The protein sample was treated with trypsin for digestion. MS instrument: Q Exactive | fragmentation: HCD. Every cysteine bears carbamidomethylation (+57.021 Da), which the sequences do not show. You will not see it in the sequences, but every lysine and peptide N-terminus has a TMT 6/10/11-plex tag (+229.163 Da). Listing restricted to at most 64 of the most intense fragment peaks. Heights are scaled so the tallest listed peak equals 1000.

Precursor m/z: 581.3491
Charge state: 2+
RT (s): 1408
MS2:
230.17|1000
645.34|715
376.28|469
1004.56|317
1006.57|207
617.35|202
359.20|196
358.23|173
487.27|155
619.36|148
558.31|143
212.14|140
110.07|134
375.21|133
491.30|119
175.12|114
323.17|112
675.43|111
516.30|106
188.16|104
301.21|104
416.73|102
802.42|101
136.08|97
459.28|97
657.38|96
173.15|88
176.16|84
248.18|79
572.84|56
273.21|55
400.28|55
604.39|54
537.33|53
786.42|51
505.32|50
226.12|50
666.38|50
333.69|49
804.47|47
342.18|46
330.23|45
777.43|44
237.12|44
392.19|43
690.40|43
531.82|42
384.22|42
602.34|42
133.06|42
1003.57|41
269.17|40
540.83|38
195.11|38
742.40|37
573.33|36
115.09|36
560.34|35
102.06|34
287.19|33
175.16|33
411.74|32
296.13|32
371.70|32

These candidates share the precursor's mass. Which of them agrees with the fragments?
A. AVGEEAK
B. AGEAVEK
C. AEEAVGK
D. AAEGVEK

Candidate B. Matched ions (b and y): 4 for A, 11 for B, 3 for C and 7 for D.

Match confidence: almost certain
Peak identities: 102.06 [imm E], 230.17 [tag ion], 273.21 [a(1)+], 301.21 [b(1)+], 330.23 [a(2)+], 358.23 [b(2)+], 376.28 [y(1)+], 459.28 [a(3)+], 487.27 [b(3)+], 505.32 [y(2)+], 558.31 [b(4)+], 572.84 [precursor-NH3++], 604.39 [y(3)+], 657.38 [b(5)+], 675.43 [y(4)+], 786.42 [b(6)+], 804.47 [y(5)+]
Another precursor seems to contribute: ATGGEPPQSAQDK, charge 3, m/z 581.98; its peaks: 491.30 [y(2)+], 516.30 [b(4)+], 619.36 [y(3)+], 645.34 [b(5)+], 690.40 [y(4)+], 742.40 [b(6)+], 777.43 [y(5)+]